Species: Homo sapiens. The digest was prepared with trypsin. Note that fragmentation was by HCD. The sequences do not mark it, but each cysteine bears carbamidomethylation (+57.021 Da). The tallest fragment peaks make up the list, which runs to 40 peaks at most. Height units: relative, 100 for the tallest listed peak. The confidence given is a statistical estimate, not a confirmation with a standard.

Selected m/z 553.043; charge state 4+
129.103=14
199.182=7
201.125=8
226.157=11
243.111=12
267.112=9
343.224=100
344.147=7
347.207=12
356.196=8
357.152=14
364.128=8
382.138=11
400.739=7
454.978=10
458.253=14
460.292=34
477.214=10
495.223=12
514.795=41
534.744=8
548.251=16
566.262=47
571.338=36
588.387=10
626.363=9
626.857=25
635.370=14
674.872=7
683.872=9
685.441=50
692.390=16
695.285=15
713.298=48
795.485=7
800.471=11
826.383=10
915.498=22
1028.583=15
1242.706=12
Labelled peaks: 347.207 (y3 +TAR), 460.292 (y4 +L), 588.387 (y5 +K), 685.441 (y6 +P), 343.224 (y6++), 800.471 (y7 +D), 400.739 (y7++), 915.498 (y8 +D), 458.253 (y8++), 1028.583 (y9 +L), 514.795 (y9++), 571.338 (y10++ +L), 635.370 (y11++ +Q), 692.390 (y12++ +N), 267.112 (b2 +EH), 382.138 (b3 +D), 495.223 (b4 +L), 566.262 (b5 +A), 713.298 (b6 +M(+15.99)), 357.152 (b6++), 826.383 (b7 +I), 534.744 (b9++ +NQ), 626.363 (y11-H2O++), 626.857 (y11-NH3++), 683.872 (y12-NH3++), 364.128 (b3-H2O), 477.214 (b4-H2O), 548.251 (b5-H2O), 695.285 (b6-H2O), 226.157 (PK internal), 243.111 (NQ internal), 344.147 (LDD internal), 356.196 (INQ internal)
What it could be:
- EHDLAM(+15.99)INQLLDDPKLTAR: very strong
Mods: oxidation on M6; Theoretical neutral mass: 2208.1209 Da; Explained intensity: 91%; Bond coverage: 15 of 18; Neutral mass: 2208.143 Da; Residues the ladder does not order: E1-H2, T17-R19